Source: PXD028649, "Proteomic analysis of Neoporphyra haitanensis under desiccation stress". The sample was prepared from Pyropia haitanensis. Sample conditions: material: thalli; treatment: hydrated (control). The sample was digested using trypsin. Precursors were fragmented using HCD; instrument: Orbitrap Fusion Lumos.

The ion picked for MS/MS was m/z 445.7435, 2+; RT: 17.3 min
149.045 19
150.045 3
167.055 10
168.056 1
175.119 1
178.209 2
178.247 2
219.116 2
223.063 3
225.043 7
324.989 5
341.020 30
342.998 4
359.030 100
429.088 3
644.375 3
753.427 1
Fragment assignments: 175.12 y1 +R | 644.38 y5 | 219.12 a2
Proposed sequence: M[+15.9949]VLNEIR - fairly confident
Mods: oxidation on M1
Molecular formula: C37H67N11O12S
Intensity explained: 3%
Source protein: Uncharacterized protein (I4F81_010588, A0ACC3CE24)
Protein positions: 101-107
Stretches of unproven order: M1-V2, L3-I6